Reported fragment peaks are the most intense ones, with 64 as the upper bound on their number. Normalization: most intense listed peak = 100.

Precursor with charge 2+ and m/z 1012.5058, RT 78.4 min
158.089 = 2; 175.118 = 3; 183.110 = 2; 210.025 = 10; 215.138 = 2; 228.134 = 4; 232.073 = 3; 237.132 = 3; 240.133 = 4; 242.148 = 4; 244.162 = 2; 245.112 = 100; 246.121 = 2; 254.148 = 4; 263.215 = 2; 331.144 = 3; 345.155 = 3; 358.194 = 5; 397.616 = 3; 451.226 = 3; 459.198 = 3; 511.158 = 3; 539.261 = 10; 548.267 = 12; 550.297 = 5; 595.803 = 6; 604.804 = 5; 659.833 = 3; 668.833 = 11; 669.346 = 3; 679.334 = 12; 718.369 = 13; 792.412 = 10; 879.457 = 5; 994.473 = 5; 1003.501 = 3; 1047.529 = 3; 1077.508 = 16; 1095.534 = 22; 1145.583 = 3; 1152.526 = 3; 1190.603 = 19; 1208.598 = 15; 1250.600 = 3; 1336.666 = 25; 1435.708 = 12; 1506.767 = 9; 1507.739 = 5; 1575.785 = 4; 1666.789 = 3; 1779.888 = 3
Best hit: LAEHVELSDTIQVAC[Carbamidomethyl]LPE
Confidence: confident
Chemical formula: C87H142N22O31S; Precursor error: +1.9 ppm; Intensity explained: 85%; Bond coverage: 13 of 17; Termini: one end was not made by the enzyme
Assignments:
* 215.14 = internal-TI
* 228.13 = internal-QV
* 232.07 = internal-AC[Carbamidomethyl]
* 237.13 = internal-HV
* 242.15 = internal-IQ
* 245.11 = y2+
* 345.16 = internal-AC[Carbamidomethyl]L
* 358.19 = y3+
* 451.23 = b4+
* 459.20 = internal-QVAC[Carbamidomethyl]
* 539.26 = b10-H2O++
* 548.27 = b10++
* 550.30 = b5+
* 595.80 = b11-H2O++
* 604.80 = b11++
* 659.83 = b12-H2O++
* 668.83 = b12++
* 679.33 = b6+
* 718.37 = b13++
* 792.41 = b7+
* 879.46 = b8+
* 994.47 = b9+
* 1003.50 = parent-H2O++
* 1077.51 = b10-H2O+
* 1095.53 = b10+
* 1190.60 = b11-H2O+
* 1208.60 = b11+
* 1336.67 = b12+
* 1435.71 = b13+
* 1506.77 = b14+
* 1666.79 = b15+
* 1779.89 = b16+

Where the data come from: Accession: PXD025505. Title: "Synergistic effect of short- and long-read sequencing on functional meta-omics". Conditions of this sample: organism: human gut metagenome; material: feces; clinical group: healthy; extract: protein fraction from sequential DNA/RNA/protein extraction, in-gel tryptic digest. Enzyme: trypsin. Spectra from Q Exactive HF.